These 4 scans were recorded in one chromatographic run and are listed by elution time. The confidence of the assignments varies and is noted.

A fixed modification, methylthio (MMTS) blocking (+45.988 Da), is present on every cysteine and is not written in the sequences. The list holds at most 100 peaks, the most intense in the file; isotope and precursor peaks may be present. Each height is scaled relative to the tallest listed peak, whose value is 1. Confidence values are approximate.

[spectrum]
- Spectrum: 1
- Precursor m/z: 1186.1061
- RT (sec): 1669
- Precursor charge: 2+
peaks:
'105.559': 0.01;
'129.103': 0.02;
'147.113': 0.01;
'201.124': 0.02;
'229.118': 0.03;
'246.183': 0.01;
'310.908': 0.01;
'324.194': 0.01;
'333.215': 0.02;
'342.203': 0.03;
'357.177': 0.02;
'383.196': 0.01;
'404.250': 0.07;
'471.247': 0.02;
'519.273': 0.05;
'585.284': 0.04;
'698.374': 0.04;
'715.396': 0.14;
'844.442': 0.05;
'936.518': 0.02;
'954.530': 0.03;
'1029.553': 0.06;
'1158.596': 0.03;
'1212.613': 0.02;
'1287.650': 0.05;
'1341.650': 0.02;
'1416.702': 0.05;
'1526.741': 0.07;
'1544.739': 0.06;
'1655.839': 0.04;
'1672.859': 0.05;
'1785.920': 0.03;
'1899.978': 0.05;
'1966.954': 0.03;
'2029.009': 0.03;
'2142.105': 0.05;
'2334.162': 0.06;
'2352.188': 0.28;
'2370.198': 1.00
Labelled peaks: y1 at 147.113, y2 at 246.183, y3 at 333.215, y4 at 404.250, y5 at 519.273, y7 at 715.396, y8 at 844.442, y10 at 1029.553, y11 at 1158.596, y12 at 1287.650, y13 at 1416.702, y14 at 1544.739, y15 at 1672.859, y16 at 1785.920, y17 at 1899.978, y18 at 2029.009, y19 at 2142.105, b2 at 229.118, b3 at 342.203, b4 at 471.247, b5 at 585.284, b6 at 698.374, b8 at 954.530, b10 at 1212.613, b11 at 1341.650, b13 at 1526.741, b14 at 1655.839, b17 at 1966.954, y1-H2O at 129.103, b3-H2O at 324.194, b8-H2O at 936.518, a2 at 201.124, parent at 2370.198, internal IEN at 357.177, internal PVDA at 383.196
Top candidate: EVIENLKQEEEGKEPVDASVK via the M+1 peak, 0.99
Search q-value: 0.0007
Taxon: Arabidopsis thaliana

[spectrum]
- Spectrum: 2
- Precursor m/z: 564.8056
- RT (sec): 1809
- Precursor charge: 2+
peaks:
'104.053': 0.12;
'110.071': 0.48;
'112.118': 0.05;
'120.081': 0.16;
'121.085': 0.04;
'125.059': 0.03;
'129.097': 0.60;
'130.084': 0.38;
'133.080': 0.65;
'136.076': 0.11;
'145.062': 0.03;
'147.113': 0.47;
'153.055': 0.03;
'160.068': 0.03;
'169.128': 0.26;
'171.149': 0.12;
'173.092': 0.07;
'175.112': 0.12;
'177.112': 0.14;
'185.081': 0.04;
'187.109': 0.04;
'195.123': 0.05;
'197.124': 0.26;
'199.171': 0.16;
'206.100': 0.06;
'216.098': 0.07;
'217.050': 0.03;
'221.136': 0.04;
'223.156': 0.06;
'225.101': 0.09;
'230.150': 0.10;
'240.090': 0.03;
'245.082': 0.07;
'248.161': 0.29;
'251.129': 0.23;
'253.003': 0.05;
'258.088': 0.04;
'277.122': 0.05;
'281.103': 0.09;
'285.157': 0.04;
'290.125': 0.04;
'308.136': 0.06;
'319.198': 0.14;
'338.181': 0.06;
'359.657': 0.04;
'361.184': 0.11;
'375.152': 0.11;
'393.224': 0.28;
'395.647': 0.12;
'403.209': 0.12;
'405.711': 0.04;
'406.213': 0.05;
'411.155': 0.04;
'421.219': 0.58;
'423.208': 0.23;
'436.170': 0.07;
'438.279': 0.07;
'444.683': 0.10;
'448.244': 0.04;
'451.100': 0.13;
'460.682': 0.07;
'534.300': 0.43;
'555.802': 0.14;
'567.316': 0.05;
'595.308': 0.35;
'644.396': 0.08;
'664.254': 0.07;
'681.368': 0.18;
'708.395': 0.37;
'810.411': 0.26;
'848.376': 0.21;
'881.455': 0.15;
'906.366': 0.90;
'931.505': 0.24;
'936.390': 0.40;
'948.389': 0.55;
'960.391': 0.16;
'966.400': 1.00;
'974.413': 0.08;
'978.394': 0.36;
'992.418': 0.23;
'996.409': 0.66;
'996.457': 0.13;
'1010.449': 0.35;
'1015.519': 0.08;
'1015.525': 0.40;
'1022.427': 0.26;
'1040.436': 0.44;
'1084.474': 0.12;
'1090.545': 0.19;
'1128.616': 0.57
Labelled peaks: y1 at 147.113, y2 at 248.161, y3 at 319.198, y4 at 448.244, y5 at 595.308, y6 at 708.395, b4 at 421.219, b5 at 534.300, b6 at 681.368, b7 at 810.411, b7++ at 405.711, b8 at 881.455, y1-NH3 at 130.084, y2-H2O at 230.150, b4-H2O at 403.209, a4 at 393.224, parent-H2O++ at 555.802, internal SHI at 338.181, imm H at 110.071, imm F at 120.081, imm F iso1 at 121.085
Top candidate: [+26.0157]-LGSHIFEATK, 0.50

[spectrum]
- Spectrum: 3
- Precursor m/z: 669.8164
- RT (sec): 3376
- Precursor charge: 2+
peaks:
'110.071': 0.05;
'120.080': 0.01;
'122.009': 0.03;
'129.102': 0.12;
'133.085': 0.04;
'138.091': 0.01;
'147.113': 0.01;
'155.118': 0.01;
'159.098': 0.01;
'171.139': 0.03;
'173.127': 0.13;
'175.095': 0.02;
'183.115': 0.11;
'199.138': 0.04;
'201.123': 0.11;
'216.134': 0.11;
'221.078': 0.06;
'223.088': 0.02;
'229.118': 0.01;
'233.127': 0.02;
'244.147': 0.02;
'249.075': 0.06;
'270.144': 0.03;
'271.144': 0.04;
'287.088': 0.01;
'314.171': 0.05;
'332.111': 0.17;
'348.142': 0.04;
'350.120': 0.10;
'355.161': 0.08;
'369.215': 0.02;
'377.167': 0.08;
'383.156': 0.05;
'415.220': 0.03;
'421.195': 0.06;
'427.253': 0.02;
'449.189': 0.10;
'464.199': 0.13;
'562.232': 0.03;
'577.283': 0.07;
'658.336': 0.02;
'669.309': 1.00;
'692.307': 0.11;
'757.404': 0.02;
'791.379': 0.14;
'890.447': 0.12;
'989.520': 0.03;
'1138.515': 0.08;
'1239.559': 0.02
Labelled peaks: y2 at 249.075, y3 at 377.167, y4 at 464.199, y5 at 577.283, y6 at 692.307, y7 at 791.379, y8 at 890.447, y9 at 989.520, y10 at 1138.515, y11 at 1239.559, b2 at 201.123, b3 at 350.120, b4 at 449.189, b2-H2O at 183.115, b3-H2O at 332.111, a2 at 173.127, a4 at 421.195, internal SK at 216.134, internal DI at 229.118, internal VVD at 314.171, internal CVV at 348.142, internal VDIS at 415.220, internal VVDI at 427.253
Top candidate: VTCVVVDISKDD, 0.99
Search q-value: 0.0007

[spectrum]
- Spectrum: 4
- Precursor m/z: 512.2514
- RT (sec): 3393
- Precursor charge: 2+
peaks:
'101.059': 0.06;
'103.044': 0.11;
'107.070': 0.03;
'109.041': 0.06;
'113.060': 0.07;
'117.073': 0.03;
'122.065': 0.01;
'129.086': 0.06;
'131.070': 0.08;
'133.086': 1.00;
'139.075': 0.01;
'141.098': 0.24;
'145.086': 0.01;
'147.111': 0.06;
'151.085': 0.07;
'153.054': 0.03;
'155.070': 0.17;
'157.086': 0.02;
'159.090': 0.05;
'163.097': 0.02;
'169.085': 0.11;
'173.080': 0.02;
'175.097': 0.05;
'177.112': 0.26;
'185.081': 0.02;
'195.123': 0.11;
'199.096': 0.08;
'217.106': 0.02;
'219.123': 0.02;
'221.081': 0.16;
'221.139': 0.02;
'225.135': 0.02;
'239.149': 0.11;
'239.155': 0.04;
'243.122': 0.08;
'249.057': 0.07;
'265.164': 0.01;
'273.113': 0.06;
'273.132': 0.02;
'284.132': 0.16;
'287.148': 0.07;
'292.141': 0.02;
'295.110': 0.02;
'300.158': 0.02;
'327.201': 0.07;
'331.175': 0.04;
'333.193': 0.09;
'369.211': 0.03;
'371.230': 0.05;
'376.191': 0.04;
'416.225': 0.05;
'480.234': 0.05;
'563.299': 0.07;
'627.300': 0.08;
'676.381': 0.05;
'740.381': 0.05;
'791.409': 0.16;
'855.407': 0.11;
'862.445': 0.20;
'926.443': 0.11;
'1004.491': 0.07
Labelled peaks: y1 at 147.111, y2 at 333.193, y3 at 480.234, y4 at 627.300, y5 at 740.381, y6 at 855.407, y7 at 926.443, y4-CH4SO at 563.299, y5-CH4SO at 676.381, y6-CH4SO at 791.409, y7-CH4SO at 862.445, b2-H2O at 151.085, imm W at 159.090
Top candidate: PADIFM[+15.9949]WK, 0.90
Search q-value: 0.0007

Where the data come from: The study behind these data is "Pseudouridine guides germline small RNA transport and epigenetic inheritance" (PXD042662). Source organism: Arabidopsis thaliana. The study asks whether pseudouridine marks inherited germline small RNAs in Arabidopsis and mouse. This proteomics part immunoprecipitates GFP-tagged NHP2, a cofactor of the pseudouridine synthase DKC1, from Arabidopsis plants and compares it with control immunoprecipitations from wild-type Col-0 plants to find interacting proteins such as Argonautes. Experimental condition: extract: anti-GFP immunoprecipitation. Digestion protease: trypsin. MS used: Orbitrap Exploris 480.